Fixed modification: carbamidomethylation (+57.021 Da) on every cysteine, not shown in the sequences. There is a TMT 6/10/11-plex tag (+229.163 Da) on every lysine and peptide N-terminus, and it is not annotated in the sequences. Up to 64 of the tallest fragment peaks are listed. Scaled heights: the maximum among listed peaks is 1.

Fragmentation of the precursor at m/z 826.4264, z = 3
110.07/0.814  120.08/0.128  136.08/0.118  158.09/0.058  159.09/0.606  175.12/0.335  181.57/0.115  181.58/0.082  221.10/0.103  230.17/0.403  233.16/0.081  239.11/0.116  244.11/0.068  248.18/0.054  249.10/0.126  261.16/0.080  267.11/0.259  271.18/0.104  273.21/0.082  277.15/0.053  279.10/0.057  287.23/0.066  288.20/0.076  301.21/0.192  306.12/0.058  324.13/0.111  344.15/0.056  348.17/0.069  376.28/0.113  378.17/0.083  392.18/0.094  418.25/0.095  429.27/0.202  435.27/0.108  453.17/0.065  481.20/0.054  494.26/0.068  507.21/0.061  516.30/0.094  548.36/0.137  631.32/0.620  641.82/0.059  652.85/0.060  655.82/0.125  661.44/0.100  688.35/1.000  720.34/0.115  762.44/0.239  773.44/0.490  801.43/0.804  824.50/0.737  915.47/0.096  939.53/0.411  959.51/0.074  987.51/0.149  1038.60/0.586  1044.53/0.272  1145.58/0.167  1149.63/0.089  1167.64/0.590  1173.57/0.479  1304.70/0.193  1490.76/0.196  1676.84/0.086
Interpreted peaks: 175.12 y1; 288.20 y2; 435.27 y3; 548.36 y4; 661.44 y5; 824.50 y6; 939.53 y7; 1038.60 y8; 1167.64 y9; 1304.70 y10; 652.85 y10^2; 1490.76 y12; 1676.84 y13; 301.21 b1; 429.27 b2; 516.30 b3; 631.32 b4; 688.35 b5; 801.43 b6; 987.51 b7; 1044.53 b8; 1173.57 b9; 655.82 b10^2; 720.34 b11^2; 158.09 y1-NH3; 271.18 y2-NH3; 418.25 y3-NH3; 1149.63 y9-H2O; 915.47 y15-NH3^2; 273.21 a1; 773.44 a6; 959.51 a7; 1145.58 a9; 233.16 int LF-CO; 239.11 int EH-CO; 244.11 int WG; 249.10 int EH-H2O; 261.16 int LF; 267.11 int EH; 277.15 int YI; 279.10 int DY; 306.12 int GEH-H2O; 324.13 int GEH; 344.15 int EVD; 378.17 int VDY; 392.18 int DYI; 453.17 int GEHE; 481.20 int HEVD; 507.21 int EVDY; 110.07 imm H; 120.08 imm F; 136.08 imm Y; 159.09 imm W; 230.17 intact tag
Candidate: AQSDGIWGEHEVDYILFLR
Posterior probability: 0.99
PTMs: only the fixed ones | Calculated mass: 2476.2590 Da | Error: -0.6 ppm | Share of listed intensity explained: 93% | Bonds covered: 18 of 18 | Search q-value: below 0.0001 | From protein: Isopentenyl-diphosphate Delta-isomerase 1 (Idi1, P58044) | Location: 138-156 | Taxon: Mus musculus | Residues the ladder does not order: none

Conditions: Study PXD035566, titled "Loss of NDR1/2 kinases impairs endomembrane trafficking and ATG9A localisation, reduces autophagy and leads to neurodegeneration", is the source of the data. Sample organism: Mus musculus. Recorded for this sample: strain: C57BL/6J background; material: hippocampus; time: postnatal day 20; extract: total proteome (phospho-enrichment flow-through), high-pH reversed-phase fraction; tmt mix: 5 control and 5 Ndr1/2 double knockout hippocampi; fraction: high-pH fraction 4. Digest: trypsin. Acquired on Orbitrap Eclipse with HCD.